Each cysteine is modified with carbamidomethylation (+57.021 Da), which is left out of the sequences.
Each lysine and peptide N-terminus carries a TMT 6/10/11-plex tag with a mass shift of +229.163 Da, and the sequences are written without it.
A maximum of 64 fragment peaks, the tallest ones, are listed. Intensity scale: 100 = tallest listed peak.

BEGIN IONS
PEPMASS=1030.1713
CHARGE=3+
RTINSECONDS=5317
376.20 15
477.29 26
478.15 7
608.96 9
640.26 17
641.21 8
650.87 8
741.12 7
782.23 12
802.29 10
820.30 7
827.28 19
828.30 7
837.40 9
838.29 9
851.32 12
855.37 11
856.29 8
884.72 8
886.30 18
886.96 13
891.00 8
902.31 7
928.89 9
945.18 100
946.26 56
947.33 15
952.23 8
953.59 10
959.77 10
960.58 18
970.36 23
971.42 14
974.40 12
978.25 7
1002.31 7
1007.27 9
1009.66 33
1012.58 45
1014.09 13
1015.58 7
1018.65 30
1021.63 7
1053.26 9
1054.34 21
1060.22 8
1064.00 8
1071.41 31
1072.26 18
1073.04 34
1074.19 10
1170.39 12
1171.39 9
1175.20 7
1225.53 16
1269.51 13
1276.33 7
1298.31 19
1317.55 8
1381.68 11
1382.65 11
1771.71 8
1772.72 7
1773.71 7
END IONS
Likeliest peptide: YEEMYPPEIGDFAFVTDNTYTK (confident)
Mods: only the fixed ones
Formula: C137[13C]8H208N26[15N]2O44S
Calculated mass: 3087.4829 Da
Precursor error: +3.0 ppm
Explained intensity: 60%
Bonds covered: 12 of 21
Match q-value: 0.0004
From protein: G2/mitotic-specific cyclin-B1 (CCNB1, P14635)
Residues: 258-279
Species: Homo sapiens
Neutral mass: 3087.492 Da
Stretches of unproven order: Y1-M4, P6-I9, G10-F12, N18-T19
Fragment assignments: y1 (376.20), y2 (477.29), y3 (640.26), y5 (855.37), y6 (970.36), y7 (1071.41), y8 (1170.39), y9 (1317.55), y17^2 (1073.04), b4 (782.23), b5 (945.18), b9 (1381.68), b12^2 (851.32), b13 (1771.71), b13^2 (886.30), b14^2 (959.77), b15^2 (1009.66), b16^2 (1060.22), b19^2 (1225.53), y5-H2O (837.40), y7-NH3 (1054.34), y2+i (478.15), y3+i (641.21), y5+i (856.29), b5+i (946.26), y6+i (971.42), y7+i (1072.26), y8+i (1171.39), b9+i (1382.65), b13+i (1772.72)

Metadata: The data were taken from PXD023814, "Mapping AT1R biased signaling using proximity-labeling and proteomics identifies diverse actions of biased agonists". Derived from Homo sapiens. Doxycycline-induced AT1R-APEX cells, biotin-phenol/H2O2 labeling, TCA precipitation, streptavidin enrichment, LysC/trypsin on-bead digestion, SL-TMT labeling and pooling, Sep-Pak C18; Orbitrap Fusion / Fusion Lumos LC-MS/MS. Conditions of this sample: material: cells (streptavidin-enriched proximity-labeled proteins); genotype: doxycycline-inducible AT1R-APEX overexpression; extract: biotin-streptavidin enrichment; method: TMT multiplexed labeling, Orbitrap. Digestion enzyme: trypsin. The data were collected using CID fragmentation. Fragment masses are of low resolution, good to about 0.5 m/z.